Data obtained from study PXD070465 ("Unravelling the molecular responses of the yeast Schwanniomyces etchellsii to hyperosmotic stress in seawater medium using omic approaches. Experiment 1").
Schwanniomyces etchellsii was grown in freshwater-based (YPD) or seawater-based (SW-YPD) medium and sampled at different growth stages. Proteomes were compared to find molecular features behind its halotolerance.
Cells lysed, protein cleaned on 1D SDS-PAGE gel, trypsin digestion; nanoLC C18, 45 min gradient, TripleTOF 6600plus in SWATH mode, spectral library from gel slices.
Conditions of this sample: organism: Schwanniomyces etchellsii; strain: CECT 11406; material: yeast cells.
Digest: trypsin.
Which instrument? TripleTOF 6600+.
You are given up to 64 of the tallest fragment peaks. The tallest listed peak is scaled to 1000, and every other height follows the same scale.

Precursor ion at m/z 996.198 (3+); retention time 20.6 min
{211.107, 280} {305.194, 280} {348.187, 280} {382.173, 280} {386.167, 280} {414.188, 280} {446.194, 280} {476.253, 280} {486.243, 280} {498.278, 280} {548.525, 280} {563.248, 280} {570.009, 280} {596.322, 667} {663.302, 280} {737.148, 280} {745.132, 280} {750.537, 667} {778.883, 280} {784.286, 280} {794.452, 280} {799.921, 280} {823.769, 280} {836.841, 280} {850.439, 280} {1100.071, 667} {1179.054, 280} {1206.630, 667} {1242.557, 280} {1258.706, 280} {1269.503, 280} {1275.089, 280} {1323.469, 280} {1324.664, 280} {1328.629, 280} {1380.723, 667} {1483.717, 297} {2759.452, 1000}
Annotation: 596.322 is y5, 1100.071 is y19²⁺, 1206.630 is y21²⁺, 2759.452 is y24, 476.253 is b8²⁺, 211.107 is b2-NH3
Ranked matches:
#1 VQPLHNVYGEIEGEKKDEVIIIGNHR (0.60)
Precursor neutral mass: 2985.572 Da